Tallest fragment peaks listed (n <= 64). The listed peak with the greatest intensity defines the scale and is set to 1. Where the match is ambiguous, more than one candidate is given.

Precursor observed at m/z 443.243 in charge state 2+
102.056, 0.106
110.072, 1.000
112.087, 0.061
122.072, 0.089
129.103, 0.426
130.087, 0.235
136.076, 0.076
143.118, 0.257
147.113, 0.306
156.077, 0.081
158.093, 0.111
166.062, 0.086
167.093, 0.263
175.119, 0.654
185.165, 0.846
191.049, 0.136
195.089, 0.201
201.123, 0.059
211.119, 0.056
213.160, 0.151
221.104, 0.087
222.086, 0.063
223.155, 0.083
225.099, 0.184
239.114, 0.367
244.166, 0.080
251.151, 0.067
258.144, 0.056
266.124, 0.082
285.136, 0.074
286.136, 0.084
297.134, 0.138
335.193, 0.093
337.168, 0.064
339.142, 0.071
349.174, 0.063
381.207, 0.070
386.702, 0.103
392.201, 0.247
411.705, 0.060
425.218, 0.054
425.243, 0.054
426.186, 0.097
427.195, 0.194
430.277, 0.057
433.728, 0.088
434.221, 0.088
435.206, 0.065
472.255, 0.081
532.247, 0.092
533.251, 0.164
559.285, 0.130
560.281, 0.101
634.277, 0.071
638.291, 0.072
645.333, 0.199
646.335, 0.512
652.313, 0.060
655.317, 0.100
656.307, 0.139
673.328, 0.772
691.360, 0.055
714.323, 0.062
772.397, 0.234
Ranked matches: {"LVNSHSTK": 0.99}
Monoisotopic mass: 884.4716 Da
Matched intensity: 44%
Protein: Serine/threonine-protein kinase 10 (STK10, F1NBT0)
Order not fixed by the main ion series: S6-T7
Interpreted peaks: 147.11 = y1+; 335.19 = y3+; 472.26 = y4+; 559.29 = y5+; 673.33 = y6+; 337.17 = y6++; 772.40 = y7+; 386.70 = y7++; 213.16 = b2+; 129.10 = y1-H2O+; 130.09 = y1-NH3+; 655.32 = y6-H2O+; 656.31 = y6-NH3+; 185.17 = a2+; 339.14 = int(NSH); 110.07 = imm H

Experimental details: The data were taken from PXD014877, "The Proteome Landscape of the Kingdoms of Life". Sample conditions: organism: Gallus gallus; fraction: high-pH fraction 7. Protease for the digest: trypsin. Fragmentation: HCD; instrument: Q Exactive.